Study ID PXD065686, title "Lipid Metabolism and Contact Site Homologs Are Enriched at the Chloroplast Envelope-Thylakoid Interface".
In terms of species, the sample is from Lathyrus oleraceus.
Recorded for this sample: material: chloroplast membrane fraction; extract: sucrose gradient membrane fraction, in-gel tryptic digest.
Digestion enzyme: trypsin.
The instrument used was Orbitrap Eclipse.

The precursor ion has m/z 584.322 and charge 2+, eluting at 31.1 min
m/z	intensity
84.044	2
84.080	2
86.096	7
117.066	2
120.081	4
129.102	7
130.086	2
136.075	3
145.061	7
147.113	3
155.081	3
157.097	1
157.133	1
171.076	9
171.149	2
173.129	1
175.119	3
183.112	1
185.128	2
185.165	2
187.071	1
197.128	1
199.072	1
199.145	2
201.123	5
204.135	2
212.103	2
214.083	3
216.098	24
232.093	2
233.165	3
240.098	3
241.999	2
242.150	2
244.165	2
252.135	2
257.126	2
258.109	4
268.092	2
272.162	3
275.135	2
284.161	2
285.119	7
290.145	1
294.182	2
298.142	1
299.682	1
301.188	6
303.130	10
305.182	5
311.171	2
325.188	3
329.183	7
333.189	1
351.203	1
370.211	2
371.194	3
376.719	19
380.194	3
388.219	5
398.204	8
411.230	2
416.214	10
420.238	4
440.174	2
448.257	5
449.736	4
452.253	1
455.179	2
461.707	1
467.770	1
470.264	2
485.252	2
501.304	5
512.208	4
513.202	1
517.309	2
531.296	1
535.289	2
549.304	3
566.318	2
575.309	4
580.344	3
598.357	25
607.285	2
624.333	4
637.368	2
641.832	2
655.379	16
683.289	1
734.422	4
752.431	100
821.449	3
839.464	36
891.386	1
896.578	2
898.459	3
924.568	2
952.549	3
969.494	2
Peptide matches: {"SGALSPGPPVTGK": "very strong"}
Mods: none
Chemical formula: C51H86N14O17
Calculated monoisotopic mass: 1166.6295 Da
Cleavages seen: 10 of 12
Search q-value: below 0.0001
Precursor neutral mass: 1166.629 Da
Stretches of unproven order: S1-G2, P9-V10
Fragment assignments: y1 +K = 147.113, y2 +G = 204.135, y3 +T = 305.182, y5 +PV = 501.304, y6 +P = 598.357, y6²⁺ = 299.682, y7 +G = 655.379, y8 +P = 752.431, y8²⁺ = 376.719, y9 +S = 839.464, y9²⁺ = 420.238, y10 +L = 952.549, b2 +SG = 145.061, b3 +A = 216.098, b4 +L = 329.183, b5 +S = 416.214, y1-H2O = 129.102, y1-NH3 = 130.086, y6-H2O = 580.344, y7-H2O = 637.368, y8-H2O = 734.422, y9-H2O = 821.449, y9-H2O²⁺ = 411.230, y10-H2O²⁺ = 467.770, b4-H2O = 311.171, b5-H2O = 398.204, a2 = 117.066, a4 = 301.188, a5 = 388.219, internal PG = 155.081, internal AL-CO = 157.133, internal LS-CO = 173.129, internal LS-H2O = 183.112, internal AL = 185.128, internal PV = 197.128, internal LS = 201.123, internal GAL = 242.150, internal PGP = 252.135, internal ALS = 272.162, internal PPV = 294.182, internal GPPV = 351.203, internal PGPPV = 448.257, internal PPVTG = 452.253, internal PGPPVT = 549.304, immonium K-NH3 = 84.080, immonium L/I = 86.096